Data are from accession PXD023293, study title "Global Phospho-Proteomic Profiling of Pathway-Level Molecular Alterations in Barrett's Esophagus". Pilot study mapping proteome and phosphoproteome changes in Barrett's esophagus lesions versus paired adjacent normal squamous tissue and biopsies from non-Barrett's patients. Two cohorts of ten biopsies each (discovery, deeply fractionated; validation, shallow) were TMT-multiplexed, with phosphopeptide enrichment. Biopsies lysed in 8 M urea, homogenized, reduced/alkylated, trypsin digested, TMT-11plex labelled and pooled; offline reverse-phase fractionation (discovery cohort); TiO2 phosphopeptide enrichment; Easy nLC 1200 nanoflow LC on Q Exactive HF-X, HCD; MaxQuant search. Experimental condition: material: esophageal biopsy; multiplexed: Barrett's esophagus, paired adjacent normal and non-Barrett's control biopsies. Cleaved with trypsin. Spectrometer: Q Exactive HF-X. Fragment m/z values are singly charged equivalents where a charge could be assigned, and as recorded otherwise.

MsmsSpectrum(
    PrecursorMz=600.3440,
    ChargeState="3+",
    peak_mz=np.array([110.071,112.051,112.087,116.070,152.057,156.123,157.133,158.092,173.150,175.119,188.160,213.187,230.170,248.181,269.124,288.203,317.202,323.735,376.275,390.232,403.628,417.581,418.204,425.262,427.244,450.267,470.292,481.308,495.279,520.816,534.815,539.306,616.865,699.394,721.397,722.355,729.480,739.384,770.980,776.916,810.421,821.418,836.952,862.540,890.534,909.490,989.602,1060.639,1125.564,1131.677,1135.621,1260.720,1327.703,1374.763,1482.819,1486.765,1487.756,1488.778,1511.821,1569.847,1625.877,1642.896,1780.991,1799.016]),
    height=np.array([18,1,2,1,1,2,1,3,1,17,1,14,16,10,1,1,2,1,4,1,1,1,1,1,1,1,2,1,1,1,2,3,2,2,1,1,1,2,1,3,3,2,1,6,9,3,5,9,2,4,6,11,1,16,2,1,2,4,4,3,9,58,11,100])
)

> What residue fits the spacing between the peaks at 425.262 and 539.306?
The distance between the peaks is 114.044, which fits the residue mass of asparagine (N), 114.043.

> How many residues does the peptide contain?
The peptide is 12 residues long.

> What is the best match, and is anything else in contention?
  (+229.16)-SK(+229.16)SEVAAENHLR, high

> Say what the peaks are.
| m/z | ion |
|---|---|
| 110.07 | imm. H |
| 112.09 | imm. R-NH3 |
| 158.09 | y1-NH3 |
| 175.12 | y1 |
| 230.17 | intact tag |
| 288.20 | y2 |
| 317.20 | b1 |
| 425.26 | y3 |
| 539.31 | y4 |
| 722.36 | y6-NH3 |
| 739.38 | y6 |
| 810.42 | y7 |
| 862.54 | a4 |
| 890.53 | b4 |
| 909.49 | y8 |
| 989.60 | b5 |
| 1060.64 | b6 |
| 1125.56 | y10 |
| 1131.68 | b7 |
| 1260.72 | b8 |
| 1374.76 | b9 |
| 1482.82 | y11 |
| 1511.82 | b10 |
| 1799.02 | precursor |

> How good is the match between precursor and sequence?
From the calculated m/z, 600.3440, an error of -0.1 ppm follows.